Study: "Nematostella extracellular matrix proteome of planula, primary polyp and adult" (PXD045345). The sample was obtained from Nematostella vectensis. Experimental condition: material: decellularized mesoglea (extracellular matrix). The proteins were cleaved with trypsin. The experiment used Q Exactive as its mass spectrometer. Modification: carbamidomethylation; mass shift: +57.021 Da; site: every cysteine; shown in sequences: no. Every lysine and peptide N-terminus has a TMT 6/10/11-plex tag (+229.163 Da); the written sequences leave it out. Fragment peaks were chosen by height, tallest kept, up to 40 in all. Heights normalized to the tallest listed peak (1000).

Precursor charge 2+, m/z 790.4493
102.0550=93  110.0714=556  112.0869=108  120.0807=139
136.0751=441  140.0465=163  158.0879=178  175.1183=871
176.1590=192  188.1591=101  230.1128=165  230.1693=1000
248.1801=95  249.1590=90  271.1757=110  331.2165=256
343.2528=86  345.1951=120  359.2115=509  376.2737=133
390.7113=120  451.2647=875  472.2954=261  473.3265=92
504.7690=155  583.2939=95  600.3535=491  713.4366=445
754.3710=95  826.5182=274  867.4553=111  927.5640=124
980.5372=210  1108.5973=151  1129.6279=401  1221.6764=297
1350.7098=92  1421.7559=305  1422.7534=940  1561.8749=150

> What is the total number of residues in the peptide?
Residues: 11.

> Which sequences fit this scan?
ELQLLTSDYLR
Conf.: 0.99

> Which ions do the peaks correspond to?
102.0550  imm. E
112.0869  imm. R-NH3
136.0751  imm. Y
175.1183  y1
230.1693  cleaved tag
271.1757  y2-NH3
331.2165  a1
359.2115  b1
451.2647  y3
472.2954  b2
600.3535  b3
713.4366  b4
754.3710  y6
826.5182  b5
867.4553  y7
927.5640  b6
980.5372  y8
1108.5973  y9
1129.6279  b8
1221.6764  y10